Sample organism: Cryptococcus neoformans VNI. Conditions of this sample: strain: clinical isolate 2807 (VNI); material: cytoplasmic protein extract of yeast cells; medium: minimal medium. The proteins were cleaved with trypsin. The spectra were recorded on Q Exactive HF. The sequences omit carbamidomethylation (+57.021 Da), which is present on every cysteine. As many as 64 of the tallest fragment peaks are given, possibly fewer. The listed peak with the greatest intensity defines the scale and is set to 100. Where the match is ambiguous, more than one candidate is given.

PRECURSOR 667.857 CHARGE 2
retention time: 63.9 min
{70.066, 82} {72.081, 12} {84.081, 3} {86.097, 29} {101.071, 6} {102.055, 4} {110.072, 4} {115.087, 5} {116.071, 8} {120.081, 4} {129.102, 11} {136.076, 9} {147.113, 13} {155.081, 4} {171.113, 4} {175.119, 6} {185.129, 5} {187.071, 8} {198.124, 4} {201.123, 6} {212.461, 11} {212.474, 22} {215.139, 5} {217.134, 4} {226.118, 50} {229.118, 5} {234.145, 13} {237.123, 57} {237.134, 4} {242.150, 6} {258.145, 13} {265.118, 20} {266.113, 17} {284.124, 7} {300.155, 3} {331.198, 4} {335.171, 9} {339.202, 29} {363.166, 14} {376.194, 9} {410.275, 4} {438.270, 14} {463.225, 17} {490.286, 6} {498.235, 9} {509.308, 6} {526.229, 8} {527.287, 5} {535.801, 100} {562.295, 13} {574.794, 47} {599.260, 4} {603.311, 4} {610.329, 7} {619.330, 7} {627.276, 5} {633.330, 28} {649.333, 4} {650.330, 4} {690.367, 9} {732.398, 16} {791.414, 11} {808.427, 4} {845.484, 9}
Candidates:
1. TYPQLVAVSGGSR (secure, 99%)
Mods: none | Molecular formula: C58H95N17O19 | Theoretical neutral mass: 1333.6990 Da | Cleavages seen: 8 of 12 | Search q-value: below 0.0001 | Species: Cryptococcus neoformans | Neutral mass: 1333.699 Da | Order taken from the database: T1-Y2, P3-Q4, G10-S12
Annotation:
{70.066, 82} [Imm-P] {72.081, 12} [Imm-V] {84.081, 3} [unknown] {86.097, 29} [Imm-L/I] {101.071, 6} [Imm-Q] {102.055, 4} [unknown] {110.072, 4} [unknown] {115.087, 5} [unknown] {116.071, 8} [unknown] {120.081, 4} [unknown] {129.102, 11} [unknown] {136.076, 9} [Imm-Y] {147.113, 13} [unknown] {155.081, 4} [unknown] {171.113, 4} [int VA] {175.119, 6} [y1] {185.129, 5} [unknown] {187.071, 8} [unknown] {198.124, 4} [int PQ-CO] {201.123, 6} [unknown] {212.461, 11} [unknown] {212.474, 22} [unknown] {215.139, 5} [unknown] {217.134, 4} [unknown] {226.118, 50} [int PQ] {229.118, 5} [unknown] {234.145, 13} [unknown] {237.123, 57} [a2] {237.134, 4} [unknown] {242.150, 6} [int QL] {258.145, 13} [int AVS] {265.118, 20} [b2] {266.113, 17} [unknown] {284.124, 7} [unknown] {300.155, 3} [unknown] {331.198, 4} [unknown] {335.171, 9} [unknown] {339.202, 29} [int PQL] {363.166, 14} [unknown] {376.194, 9} [y4] {410.275, 4} [unknown] {438.270, 14} [int PQLV] {463.225, 17} [y5] {490.286, 6} [unknown] {498.235, 9} [unknown] {509.308, 6} [int PQLVA] {526.229, 8} [unknown] {527.287, 5} [y11-NH3^2] {535.801, 100} [y11^2] {562.295, 13} [y6] {574.794, 47} [unknown] {599.260, 4} [unknown] {603.311, 4} [b5] {610.329, 7} [unknown] {619.330, 7} [unknown] {627.276, 5} [unknown] {633.330, 28} [y7] {649.333, 4} [unknown] {650.330, 4} [unknown] {690.367, 9} [unknown] {732.398, 16} [y8] {791.414, 11} [unknown] {808.427, 4} [unknown] {845.484, 9} [y9]